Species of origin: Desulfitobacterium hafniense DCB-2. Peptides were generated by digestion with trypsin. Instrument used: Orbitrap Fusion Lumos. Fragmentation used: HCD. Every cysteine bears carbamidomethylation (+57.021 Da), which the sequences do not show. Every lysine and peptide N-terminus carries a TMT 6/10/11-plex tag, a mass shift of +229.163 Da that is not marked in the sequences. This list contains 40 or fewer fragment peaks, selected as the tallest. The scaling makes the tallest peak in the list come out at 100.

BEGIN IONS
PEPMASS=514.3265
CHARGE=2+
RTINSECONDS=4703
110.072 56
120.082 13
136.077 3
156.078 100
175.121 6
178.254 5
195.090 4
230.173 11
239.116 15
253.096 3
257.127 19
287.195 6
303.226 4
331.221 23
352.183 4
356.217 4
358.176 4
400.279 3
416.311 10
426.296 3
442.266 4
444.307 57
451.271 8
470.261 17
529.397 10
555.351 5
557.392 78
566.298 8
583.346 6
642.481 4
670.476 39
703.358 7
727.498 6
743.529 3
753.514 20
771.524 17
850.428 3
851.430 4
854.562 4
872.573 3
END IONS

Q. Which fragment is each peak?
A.
- 156.078: y1 +H
- 257.127: y2 +T
- 358.176: y3 +T
- 331.221: b1 +T
- 444.307: b2 +I
- 557.392: b3 +I
- 670.476: b4 +L
- 771.524: b5 +T
- 872.573: b6 +T
- 239.116: y2-H2O
- 426.296: b2-H2O
- 753.514: b5-H2O
- 854.562: b6-H2O
- 303.226: a1
- 416.311: a2
- 529.397: a3
- 642.481: a4
- 743.529: a5
- 110.072: imm H
- 230.173: tag ion

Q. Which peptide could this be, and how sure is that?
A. TIILTTH - 0.99